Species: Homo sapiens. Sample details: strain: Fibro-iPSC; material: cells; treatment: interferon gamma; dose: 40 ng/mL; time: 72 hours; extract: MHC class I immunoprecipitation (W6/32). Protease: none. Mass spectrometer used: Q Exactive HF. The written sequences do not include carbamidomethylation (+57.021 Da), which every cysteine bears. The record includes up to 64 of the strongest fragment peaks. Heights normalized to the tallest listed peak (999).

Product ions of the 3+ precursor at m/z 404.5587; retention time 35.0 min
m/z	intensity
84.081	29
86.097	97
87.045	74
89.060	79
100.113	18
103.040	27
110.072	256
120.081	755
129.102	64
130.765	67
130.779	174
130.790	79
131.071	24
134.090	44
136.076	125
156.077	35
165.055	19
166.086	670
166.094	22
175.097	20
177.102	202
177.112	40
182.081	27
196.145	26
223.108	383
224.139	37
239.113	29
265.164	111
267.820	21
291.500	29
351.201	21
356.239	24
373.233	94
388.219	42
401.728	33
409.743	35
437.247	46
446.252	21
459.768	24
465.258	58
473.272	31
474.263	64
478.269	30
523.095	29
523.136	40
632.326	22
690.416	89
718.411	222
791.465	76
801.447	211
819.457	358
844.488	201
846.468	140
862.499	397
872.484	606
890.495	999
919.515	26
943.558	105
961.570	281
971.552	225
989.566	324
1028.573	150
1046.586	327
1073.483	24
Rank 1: RKAPQHTAVGF, probability 0.99
Mods: none; Molecular formula: C54H86N18O14; Calculated mass: 1210.6571 Da; Precursor error: -2.3 ppm; Share of listed intensity explained: 72%; Cleavages seen: 6 of 10; Measured neutral mass: 1210.654 Da; Residues whose order the peaks leave open: R1-A3, P4-H6
Peak labels: imm K-NH3 84.081 | imm H 110.072 | imm F 120.081 | y1 166.086 | y2 223.108 | int(HT) 239.113 | b3 356.239 | a6 690.416 | b6 718.411 | a7 791.465 | b7-H2O 801.447 | b7 819.457 | a8 862.499 | b8-H2O 872.484 | b8 890.495 | a9 961.570 | b9-H2O 971.552 | b9 989.566 | b10-H2O 1028.573 | b10 1046.586